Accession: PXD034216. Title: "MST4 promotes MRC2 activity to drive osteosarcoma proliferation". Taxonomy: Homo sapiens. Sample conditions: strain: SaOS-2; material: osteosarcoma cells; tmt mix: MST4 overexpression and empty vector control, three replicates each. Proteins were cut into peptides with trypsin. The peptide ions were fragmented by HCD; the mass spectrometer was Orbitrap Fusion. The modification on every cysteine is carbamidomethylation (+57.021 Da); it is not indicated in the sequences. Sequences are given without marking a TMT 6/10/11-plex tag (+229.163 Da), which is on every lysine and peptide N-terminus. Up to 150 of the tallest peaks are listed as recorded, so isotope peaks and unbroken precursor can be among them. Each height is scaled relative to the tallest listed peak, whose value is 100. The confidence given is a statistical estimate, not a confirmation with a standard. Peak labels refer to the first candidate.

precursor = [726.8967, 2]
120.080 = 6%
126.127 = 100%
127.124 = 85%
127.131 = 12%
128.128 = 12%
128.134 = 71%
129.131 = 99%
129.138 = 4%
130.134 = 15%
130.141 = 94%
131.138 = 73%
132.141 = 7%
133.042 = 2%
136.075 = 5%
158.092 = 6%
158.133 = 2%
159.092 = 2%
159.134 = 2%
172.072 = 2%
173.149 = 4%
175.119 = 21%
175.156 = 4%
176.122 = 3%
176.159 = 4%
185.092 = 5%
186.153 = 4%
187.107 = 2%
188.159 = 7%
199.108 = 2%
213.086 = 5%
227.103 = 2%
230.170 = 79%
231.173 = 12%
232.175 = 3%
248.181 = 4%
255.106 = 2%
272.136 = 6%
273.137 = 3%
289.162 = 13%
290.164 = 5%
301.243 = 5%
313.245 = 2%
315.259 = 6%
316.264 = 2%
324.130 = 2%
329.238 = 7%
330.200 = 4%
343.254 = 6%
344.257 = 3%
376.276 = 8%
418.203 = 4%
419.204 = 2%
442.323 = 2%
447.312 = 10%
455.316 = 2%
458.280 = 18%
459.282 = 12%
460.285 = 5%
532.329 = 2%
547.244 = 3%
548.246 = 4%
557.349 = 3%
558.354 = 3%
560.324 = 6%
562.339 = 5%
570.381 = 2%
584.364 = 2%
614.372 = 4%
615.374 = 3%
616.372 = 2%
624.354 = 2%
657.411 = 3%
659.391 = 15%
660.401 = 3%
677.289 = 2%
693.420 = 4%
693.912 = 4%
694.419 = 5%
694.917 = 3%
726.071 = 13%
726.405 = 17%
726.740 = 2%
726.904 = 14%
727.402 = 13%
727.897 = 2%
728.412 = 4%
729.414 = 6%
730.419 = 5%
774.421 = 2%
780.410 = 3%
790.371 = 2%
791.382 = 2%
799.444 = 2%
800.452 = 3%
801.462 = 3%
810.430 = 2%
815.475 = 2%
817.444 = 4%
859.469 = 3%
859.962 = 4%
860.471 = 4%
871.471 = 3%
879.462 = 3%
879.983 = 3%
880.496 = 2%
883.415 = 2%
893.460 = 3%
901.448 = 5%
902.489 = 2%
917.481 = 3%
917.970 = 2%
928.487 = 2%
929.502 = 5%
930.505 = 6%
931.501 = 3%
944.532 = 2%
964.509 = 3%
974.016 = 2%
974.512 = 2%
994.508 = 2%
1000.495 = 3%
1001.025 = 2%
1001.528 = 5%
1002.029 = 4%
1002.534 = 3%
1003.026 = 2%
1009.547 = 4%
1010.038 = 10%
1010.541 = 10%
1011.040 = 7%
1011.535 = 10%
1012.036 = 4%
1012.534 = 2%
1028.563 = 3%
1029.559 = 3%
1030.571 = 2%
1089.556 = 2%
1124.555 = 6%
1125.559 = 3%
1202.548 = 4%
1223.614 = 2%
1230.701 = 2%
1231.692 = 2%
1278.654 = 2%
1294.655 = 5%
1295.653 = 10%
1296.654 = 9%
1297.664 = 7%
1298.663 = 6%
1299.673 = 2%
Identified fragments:
| m/z | ion |
|---|---|
| 175.119 | y1 |
| 289.162 | y2 |
| 883.415 | y7 |
| 1124.555 | y9 |
| 329.238 | b1 |
| 442.323 | b2 |
| 570.381 | b3 |
| 657.411 | b4 |
| 817.444 | b5 |
| 964.509 | b6 |
| 158.092 | y1-NH3 |
| 272.136 | y2-NH3 |
| 301.243 | a1 |
| 120.080 | imm F |
| 133.042 | imm C(cam) |
| 230.170 | whole tag |
| 126.127 | reporter ion |
| 127.124 | reporter ion |
| 127.131 | reporter ion |
| 128.128 | reporter ion |
| 128.134 | reporter ion |
| 129.131 | reporter ion |
| 129.138 | reporter ion |
| 130.134 | reporter ion |
| 130.141 | reporter ion |
| 131.138 | reporter ion |
| 132.141 | reporter ion iso1 |
| 176.122 | y1 iso1 |
| 231.173 | whole tag iso1 |
| 232.175 | whole tag iso2 |
| 273.137 | y2-NH3 iso1 |
| 290.164 | y2 iso1 |
| 1125.559 | y9 iso1 |
Ranked matches:
  VIQSCFLSNR (99%)
Molecular formula: C60[13C]4H106N17[15N]O18S; Calculated mass: 1451.7758 Da; Precursor error: +2.1 ppm; Order not shown by the fragments: L7-S8